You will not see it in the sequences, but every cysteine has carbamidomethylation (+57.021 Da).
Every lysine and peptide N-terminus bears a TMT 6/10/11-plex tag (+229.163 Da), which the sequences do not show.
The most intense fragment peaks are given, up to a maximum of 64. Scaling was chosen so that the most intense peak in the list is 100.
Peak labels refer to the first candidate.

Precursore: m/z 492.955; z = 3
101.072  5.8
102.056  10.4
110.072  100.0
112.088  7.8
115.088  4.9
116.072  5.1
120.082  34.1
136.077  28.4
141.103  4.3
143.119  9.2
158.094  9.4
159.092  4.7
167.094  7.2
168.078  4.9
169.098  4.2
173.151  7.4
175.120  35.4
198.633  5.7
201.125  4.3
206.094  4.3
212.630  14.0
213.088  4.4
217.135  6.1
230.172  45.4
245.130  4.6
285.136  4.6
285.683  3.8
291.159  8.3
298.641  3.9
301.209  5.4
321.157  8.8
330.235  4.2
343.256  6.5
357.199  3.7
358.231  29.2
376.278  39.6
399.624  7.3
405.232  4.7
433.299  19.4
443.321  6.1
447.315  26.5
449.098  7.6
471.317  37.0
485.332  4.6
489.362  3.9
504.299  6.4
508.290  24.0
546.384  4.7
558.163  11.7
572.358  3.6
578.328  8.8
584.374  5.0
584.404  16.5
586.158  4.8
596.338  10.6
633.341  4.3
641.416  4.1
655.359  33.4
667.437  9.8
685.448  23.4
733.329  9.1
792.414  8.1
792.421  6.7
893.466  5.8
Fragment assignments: 175.120 y1+ +R, 508.290 y4+ +GIY, 655.359 y5+ +F, 792.414 y6+ +H, 893.466 y7+ +T, 358.231 b1+ +Q, 471.317 b2+ +L, 584.404 b3+ +I, 685.448 b4+ +T, 158.094 y1-NH3+, 321.157 y2-NH3+, 667.437 b4-H2O+, 330.235 a1+, 443.321 a2+, 285.136 HF internal, 101.072 imm. Q, 110.072 imm. H, 112.088 imm. R-NH3, 120.082 imm. F, 136.077 imm. Y, 230.172 tag ion
Proposed peptide: QLITHFGIYR
How sure: near certain
Modified residues: only the fixed ones
Bond coverage: 7 of 9
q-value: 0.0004
Protein's organism: Cupriavidus necator
Neutral mass: 1475.843 Da
Residues whose order the peaks leave open: G7-Y9

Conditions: The sample analysed here came from Cupriavidus necator H16. Enzyme used for proteolysis: trypsin. Recorded on Q Exactive. Note that fragments of known charge are reported as if singly charged.